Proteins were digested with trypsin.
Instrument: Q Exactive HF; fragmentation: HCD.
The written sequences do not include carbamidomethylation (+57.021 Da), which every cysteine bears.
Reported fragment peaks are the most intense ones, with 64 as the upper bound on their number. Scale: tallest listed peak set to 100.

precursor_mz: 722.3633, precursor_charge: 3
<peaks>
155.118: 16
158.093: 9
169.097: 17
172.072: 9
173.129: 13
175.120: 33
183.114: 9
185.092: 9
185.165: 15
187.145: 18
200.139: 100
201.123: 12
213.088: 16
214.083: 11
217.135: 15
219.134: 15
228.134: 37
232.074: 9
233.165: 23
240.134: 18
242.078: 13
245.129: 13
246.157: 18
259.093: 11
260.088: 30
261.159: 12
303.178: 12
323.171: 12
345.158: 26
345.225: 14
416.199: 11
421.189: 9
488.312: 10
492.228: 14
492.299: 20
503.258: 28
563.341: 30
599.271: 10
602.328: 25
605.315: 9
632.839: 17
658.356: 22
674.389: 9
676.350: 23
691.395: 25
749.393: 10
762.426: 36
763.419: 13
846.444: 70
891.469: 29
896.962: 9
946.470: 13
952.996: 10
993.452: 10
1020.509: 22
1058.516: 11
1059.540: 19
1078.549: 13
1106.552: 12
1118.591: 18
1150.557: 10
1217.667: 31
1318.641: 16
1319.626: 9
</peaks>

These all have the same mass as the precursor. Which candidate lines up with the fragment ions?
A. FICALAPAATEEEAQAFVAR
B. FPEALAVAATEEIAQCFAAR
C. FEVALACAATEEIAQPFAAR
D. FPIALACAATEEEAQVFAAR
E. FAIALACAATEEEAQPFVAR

The answer is A, FICALAPAATEEEAQAFVAR. How many b and y ions match? 14 for A, 3 for B, 2 for C, 8 for D and 4 for E.

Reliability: 99%
Matched peaks: 175.120 = y_1; 246.157 = y_2; 345.225 = y_3; 492.299 = y_4; 563.341 = y_5; 691.395 = y_6; 762.426 = y_7; 891.469 = y_8; 1020.509 = y_9; 261.159 = b_2; 421.189 = b_3; 492.228 = b_4; 605.315 = b_5; 676.350 = b_6; 158.093 = y_1-NH3; 233.165 = a_2; 240.134 = internal APA; 345.158 = internal ICA; 416.199 = internal CALA; 599.271 = internal PAATEE